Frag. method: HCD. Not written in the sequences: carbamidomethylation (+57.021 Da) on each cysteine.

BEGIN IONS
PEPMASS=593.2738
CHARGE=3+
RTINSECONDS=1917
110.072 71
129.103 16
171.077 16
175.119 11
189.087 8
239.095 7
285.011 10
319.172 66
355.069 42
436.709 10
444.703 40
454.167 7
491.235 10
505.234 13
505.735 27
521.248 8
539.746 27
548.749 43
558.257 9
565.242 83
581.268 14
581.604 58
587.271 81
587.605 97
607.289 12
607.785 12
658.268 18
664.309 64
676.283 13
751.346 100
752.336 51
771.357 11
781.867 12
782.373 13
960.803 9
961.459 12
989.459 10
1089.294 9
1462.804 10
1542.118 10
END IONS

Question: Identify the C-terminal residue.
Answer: Arginine, symbol R.

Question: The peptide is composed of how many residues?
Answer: Its length is 16 residues.

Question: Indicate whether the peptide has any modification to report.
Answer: No modification to report.

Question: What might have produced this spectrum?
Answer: {"ESSDKEITHSVMDSGR": "99%"}

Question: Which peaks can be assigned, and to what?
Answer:
  175.119 y1
  319.172 y3
  565.242 y5
  664.309 y6
  751.346 y7
  444.703 y8^2
  989.459 y9
  521.248 y14^3
  676.283 b6
  607.289 b11^2
  607.785 y11-NH3^2
  658.268 b6-H2O
  771.357 b7-H2O
  436.709 b8-H2O^2
  505.234 b9-H2O^2
  548.749 b10-H2O^2
  189.087 a2
  587.271 prec-H2O^3
  587.605 prec-NH3^3
  110.072 H immonium